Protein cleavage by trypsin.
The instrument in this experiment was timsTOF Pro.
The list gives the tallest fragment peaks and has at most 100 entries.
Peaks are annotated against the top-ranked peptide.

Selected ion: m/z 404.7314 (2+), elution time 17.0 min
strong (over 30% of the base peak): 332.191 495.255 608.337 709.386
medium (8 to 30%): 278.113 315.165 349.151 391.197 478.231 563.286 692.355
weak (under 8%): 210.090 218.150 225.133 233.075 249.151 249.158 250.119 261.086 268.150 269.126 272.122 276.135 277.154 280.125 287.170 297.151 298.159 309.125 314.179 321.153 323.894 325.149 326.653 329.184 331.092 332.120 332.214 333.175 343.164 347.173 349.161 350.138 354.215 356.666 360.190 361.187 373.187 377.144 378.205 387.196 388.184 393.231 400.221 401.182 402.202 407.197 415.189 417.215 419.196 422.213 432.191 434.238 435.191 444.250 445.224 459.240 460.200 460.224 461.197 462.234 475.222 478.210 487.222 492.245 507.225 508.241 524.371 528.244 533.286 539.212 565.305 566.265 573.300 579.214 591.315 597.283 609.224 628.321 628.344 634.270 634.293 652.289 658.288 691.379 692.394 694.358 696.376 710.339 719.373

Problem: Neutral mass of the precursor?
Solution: Neutral mass: 807.448 Da; formula: (m/z − 1.00728) × 2.

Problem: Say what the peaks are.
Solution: {"y2": 218.150, "y3": 332.191, "y4": 495.255, "y5": 608.337, "y6": 709.386, "b5": 591.315, "y3-H2O": 314.179, "y3-NH3": 315.165, "y4-NH3": 478.231, "y6-H2O": 691.379, "y6-NH3": 692.355, "b5-H2O": 573.300, "internal IY-CO": 249.158, "internal YN-CO": 250.119, "internal IY": 277.154, "internal YN": 278.113, "internal YNA": 349.151, "internal TIY-H2O": 360.190, "internal TIY": 378.205, "internal IYN": 391.197, "internal IYNA": 462.234, "internal TIYN": 492.245}

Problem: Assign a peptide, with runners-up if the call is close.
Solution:
* VTIYNAK (prob. 99%)

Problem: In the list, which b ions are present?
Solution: b5.

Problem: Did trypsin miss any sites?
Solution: Zero missed sites.

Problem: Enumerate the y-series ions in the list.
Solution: y2, y3, y4, y5 and y6.